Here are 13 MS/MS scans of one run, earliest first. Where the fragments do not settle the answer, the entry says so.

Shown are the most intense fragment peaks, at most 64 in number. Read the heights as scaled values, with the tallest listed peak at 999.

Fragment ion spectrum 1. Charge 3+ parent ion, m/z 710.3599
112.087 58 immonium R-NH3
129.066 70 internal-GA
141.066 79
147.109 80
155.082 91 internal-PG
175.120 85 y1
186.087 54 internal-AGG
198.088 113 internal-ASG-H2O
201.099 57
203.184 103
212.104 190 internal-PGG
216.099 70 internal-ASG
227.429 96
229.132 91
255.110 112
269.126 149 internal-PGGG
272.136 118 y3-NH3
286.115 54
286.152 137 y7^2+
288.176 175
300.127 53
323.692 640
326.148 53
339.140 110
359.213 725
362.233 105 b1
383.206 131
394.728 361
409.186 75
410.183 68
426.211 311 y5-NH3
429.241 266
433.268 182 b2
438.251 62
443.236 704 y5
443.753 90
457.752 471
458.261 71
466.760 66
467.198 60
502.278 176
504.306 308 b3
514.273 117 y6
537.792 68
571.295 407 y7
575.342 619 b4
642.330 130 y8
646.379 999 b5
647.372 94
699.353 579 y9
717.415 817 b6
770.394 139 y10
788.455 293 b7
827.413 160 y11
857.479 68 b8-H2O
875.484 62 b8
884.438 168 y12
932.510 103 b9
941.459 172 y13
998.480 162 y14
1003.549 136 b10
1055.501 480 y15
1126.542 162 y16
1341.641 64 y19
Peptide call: [+304.2054]-GAAAAAASGAAGGGGGAGAGAPGGGR (confident)
Mass error: -4.6 ppm
Order not shown by the fragments: P22-G25

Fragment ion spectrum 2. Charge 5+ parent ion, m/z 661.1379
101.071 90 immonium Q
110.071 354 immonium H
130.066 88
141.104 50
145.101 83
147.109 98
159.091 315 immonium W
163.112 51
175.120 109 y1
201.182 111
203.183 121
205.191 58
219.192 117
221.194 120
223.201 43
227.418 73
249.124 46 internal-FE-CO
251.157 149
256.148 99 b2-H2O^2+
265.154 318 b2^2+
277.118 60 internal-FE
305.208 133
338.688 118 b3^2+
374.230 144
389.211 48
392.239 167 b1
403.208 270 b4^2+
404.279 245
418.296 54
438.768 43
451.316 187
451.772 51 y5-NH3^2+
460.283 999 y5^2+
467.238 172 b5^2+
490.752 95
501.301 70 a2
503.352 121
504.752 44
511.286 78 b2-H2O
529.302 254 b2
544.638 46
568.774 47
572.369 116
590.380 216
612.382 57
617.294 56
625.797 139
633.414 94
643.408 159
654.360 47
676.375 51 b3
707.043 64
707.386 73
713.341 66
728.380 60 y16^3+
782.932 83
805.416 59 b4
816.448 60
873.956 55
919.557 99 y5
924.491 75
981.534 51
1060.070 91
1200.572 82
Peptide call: [+304.2054]-SHFEQWGTLTDC[+57.0215]VVM[+15.9949]RDPNTK[+304.2054]R (probable)
Mass error: -1.9 ppm
Order not shown by the fragments: G7-D17, P18-K21

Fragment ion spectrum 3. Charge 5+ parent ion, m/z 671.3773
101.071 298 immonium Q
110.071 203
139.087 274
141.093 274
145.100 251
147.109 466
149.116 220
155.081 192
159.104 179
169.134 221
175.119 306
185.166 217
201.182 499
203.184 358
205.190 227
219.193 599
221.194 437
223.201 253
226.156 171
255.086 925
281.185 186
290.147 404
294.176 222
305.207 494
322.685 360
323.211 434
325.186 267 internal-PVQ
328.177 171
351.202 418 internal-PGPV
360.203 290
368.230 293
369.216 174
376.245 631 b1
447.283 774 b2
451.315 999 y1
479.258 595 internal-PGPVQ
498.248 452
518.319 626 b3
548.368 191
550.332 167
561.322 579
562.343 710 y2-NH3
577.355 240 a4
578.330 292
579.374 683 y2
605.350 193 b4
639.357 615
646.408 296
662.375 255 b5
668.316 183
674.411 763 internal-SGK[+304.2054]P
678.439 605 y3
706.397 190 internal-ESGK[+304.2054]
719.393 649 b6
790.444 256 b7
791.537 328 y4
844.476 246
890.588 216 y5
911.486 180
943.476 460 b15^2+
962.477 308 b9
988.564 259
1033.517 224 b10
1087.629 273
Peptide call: [+304.2054]-AAASGGAGDAM[+15.9949]ESGK[+304.2054]PGPVQVVLVQK[+304.2054] (confident)
Mass error: -2.6 ppm
Order not shown by the fragments: G8-D9, M11-K15, P16-V21

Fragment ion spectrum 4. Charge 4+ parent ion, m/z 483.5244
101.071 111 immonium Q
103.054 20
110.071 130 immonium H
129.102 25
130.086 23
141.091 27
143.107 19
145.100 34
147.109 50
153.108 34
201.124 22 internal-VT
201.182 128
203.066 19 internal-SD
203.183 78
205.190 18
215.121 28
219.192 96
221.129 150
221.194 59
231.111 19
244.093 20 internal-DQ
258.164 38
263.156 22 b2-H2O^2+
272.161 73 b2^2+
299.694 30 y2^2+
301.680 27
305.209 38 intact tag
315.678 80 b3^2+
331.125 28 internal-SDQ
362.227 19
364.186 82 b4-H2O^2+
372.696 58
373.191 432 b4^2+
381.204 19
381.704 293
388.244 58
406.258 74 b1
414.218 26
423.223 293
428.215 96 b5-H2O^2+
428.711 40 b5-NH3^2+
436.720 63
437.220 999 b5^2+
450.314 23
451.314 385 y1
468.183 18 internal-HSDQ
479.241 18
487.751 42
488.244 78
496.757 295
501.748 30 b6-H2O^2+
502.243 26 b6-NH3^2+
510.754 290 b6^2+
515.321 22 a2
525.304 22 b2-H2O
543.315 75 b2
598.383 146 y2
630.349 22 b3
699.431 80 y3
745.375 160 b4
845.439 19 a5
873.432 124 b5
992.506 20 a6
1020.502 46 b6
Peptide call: [+304.2054]-THSDQFLVTFK[+304.2054] (confident)
Mass error: -4.6 ppm
Order not shown by the fragments: L7-V8

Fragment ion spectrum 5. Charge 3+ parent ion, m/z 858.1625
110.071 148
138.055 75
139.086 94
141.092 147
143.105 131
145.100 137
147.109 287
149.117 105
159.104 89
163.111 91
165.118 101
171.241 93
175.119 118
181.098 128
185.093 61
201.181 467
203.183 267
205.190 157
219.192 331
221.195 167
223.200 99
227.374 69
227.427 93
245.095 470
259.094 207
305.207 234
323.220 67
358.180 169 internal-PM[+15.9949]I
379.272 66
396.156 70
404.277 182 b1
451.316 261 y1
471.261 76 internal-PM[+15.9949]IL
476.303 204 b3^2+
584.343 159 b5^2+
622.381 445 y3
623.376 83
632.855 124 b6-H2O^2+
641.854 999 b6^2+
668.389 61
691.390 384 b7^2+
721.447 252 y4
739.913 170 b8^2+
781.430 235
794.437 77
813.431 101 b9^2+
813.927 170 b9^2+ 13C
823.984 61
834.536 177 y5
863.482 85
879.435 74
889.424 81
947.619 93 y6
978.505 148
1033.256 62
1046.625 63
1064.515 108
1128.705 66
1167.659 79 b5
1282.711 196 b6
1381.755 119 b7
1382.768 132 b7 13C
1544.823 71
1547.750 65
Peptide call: [+304.2054]-VK[+304.2054]DTDDVPM[+15.9949]ILVGNK[+304.2054] (confident)
Mass error: -2.1 ppm
Order not shown by the fragments: K2-D3, T4-D5, G13-N14

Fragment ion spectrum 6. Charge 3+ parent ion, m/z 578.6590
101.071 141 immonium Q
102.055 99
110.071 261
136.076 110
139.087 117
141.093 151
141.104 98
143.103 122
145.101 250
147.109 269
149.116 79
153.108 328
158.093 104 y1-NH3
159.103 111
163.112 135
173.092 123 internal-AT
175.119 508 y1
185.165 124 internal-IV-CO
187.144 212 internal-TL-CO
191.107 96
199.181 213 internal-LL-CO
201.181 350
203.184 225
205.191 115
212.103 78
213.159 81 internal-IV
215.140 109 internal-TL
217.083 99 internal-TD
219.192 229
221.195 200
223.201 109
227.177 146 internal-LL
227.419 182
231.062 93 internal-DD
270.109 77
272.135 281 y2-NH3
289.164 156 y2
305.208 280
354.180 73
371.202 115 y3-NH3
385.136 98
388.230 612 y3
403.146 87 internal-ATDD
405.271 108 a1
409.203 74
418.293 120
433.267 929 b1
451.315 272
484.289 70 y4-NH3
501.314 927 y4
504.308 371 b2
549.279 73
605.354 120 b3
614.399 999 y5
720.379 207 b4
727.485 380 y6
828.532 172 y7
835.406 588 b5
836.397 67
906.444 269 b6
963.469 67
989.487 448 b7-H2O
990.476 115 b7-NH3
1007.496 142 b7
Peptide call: [+304.2054]-QATDDATLLIVNR (confident)
Mass error: -4.3 ppm
Order not shown by the fragments: none

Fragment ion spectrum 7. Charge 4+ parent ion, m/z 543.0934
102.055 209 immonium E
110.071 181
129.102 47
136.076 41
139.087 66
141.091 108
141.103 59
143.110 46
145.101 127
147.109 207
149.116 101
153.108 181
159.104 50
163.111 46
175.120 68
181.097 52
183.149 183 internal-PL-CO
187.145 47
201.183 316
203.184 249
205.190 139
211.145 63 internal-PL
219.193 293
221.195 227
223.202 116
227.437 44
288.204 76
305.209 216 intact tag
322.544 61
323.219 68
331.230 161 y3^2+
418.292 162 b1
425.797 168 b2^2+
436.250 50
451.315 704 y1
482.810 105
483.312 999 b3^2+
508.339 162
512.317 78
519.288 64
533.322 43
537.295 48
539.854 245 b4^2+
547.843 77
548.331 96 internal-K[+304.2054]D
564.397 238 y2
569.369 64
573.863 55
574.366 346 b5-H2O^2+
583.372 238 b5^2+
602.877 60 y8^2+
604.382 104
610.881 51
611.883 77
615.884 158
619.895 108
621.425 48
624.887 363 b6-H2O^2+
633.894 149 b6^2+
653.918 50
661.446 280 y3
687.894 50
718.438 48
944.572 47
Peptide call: [+304.2054]-IK[+304.2054]DLSTIEPLK[+304.2054] (likely) / [+304.2054]-LK[+304.2054]DISTLEPLK[+304.2054] (unlikely)
These differ only by I and L, which have the same mass.

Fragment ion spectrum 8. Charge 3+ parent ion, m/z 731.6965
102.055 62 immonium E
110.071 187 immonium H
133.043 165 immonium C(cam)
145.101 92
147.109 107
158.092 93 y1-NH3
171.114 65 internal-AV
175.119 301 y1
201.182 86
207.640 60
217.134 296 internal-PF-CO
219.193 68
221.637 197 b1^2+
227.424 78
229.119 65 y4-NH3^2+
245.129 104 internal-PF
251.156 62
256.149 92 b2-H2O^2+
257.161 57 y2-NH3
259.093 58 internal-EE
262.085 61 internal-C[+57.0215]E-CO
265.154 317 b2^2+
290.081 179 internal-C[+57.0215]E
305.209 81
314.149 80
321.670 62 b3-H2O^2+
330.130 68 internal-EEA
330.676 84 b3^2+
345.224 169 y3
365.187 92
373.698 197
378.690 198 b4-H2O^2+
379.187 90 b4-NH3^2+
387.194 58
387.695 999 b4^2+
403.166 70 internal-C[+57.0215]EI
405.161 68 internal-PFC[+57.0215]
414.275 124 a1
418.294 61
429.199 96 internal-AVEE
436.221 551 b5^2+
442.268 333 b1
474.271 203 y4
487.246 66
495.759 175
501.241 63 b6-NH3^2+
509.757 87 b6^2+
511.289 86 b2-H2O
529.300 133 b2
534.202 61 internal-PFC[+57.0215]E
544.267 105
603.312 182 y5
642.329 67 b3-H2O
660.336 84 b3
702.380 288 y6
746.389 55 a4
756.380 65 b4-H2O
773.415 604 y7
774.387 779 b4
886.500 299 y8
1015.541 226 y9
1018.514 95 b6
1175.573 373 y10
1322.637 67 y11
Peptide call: [+304.2054]-HSMNPFC[+57.0215]EIAVEEAVR (confident)
Mass error: +0.7 ppm
Order not shown by the fragments: A14-V15

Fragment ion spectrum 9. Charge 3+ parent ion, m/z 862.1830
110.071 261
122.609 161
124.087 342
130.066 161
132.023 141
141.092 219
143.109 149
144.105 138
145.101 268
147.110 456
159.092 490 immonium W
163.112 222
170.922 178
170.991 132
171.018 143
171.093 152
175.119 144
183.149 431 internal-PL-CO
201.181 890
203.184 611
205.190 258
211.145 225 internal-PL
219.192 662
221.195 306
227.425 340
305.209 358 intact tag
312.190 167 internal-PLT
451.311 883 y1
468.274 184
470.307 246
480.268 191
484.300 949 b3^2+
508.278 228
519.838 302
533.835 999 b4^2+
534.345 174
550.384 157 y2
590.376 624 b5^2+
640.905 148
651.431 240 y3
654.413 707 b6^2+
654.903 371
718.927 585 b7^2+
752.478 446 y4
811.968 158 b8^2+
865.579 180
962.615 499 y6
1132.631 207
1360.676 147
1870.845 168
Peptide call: [+304.2054]-TK[+304.2054]EVLQEWPLTTVK[+304.2054] (confident)
Mass error: -5.1 ppm
Order not shown by the fragments: T1-E3, P9-L10

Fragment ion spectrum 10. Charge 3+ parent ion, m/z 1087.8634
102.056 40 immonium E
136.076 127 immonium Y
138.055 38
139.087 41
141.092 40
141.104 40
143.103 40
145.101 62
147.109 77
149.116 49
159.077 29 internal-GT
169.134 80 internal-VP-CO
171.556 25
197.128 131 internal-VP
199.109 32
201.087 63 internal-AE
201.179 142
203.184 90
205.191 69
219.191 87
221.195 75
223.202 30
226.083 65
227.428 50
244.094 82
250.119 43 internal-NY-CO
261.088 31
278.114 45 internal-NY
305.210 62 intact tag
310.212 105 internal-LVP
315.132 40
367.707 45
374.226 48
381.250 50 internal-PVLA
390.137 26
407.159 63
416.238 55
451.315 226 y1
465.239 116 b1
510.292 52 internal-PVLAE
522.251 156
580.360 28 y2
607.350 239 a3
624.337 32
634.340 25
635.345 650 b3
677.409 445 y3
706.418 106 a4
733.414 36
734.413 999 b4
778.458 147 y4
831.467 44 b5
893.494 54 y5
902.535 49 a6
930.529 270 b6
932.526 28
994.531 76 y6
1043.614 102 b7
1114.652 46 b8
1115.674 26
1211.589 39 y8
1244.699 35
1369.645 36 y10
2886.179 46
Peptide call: [+304.2054]-C[+57.0215]GLVPVLAENYENEGTGC[+57.0215]TDTPEK[+304.2054] (confident)
Mass error: -3.3 ppm
Order not shown by the fragments: G2-L3, E9-E14, G15-T16, G17-C18

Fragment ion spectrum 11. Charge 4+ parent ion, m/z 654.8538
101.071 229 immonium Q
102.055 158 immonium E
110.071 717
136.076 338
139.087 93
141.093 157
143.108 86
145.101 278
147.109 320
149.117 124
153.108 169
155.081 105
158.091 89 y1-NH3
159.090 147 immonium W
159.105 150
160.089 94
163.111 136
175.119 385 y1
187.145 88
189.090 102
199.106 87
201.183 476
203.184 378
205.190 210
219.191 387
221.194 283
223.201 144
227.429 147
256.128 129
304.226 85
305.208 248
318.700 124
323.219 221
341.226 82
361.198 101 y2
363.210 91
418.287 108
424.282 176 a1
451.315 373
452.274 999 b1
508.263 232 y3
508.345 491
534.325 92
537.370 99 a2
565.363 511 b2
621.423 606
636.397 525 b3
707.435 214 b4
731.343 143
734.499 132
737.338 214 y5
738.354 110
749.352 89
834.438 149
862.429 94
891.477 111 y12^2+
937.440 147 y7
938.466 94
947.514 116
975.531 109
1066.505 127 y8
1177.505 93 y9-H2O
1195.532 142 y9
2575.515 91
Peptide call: [+304.2054]-FIAAQGPK[+304.2054]EETVNDFWR (confident)
Mass error: -3.7 ppm
Order not shown by the fragments: G6-K8, T11-V12, N13-D14

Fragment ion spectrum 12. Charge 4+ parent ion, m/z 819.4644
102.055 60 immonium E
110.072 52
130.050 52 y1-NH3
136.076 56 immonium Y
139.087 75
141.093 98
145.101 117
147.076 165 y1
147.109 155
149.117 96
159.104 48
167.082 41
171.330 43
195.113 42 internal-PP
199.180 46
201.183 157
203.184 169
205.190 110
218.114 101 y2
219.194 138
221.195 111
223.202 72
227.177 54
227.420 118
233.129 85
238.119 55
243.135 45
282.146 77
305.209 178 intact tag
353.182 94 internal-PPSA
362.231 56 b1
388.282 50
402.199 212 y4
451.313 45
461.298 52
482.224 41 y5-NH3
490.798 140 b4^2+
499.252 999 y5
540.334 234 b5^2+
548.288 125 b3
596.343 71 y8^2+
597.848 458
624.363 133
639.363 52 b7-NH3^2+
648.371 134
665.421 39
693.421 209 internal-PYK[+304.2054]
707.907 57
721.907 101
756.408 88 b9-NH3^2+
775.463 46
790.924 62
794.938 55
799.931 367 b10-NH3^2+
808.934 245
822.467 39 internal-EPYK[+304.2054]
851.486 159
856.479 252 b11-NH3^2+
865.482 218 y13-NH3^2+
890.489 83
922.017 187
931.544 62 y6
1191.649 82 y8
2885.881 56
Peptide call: [+304.2054]-GADK[+304.2054]VNTFSSLLLEPYK[+304.2054]PPSAQ (probable)
Mass error: -2.8 ppm
Order not shown by the fragments: A2-D3, N6-E14, P15-Y16, P19-S20

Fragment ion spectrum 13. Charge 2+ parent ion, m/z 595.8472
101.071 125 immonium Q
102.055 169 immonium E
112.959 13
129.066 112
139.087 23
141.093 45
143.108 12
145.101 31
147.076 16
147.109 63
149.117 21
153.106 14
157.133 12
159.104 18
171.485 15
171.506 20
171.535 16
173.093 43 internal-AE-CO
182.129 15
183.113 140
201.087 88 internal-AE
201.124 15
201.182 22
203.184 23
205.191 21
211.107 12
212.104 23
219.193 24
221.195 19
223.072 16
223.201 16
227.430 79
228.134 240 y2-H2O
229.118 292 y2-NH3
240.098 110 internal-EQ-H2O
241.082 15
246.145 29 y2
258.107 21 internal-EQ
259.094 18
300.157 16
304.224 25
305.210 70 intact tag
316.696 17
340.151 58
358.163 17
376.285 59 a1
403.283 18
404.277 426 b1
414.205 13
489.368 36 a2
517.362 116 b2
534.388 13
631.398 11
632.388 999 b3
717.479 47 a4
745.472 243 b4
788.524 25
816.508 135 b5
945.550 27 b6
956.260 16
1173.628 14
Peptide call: [+304.2054]-VLDLAEQV (confident)
Mass error: -5.3 ppm
Order not shown by the fragments: Q7-V8

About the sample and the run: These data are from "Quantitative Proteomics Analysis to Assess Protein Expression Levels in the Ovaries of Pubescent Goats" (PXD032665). Source organism: Capra hircus. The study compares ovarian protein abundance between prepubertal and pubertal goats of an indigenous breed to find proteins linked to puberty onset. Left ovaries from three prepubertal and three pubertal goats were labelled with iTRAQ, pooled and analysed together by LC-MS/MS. The sample: strain: Anhui white goat; material: ovary; itraq mix: prepubertal and pubertal ovaries. For digestion, trypsin was used. These spectra were measured on Q Exactive HF.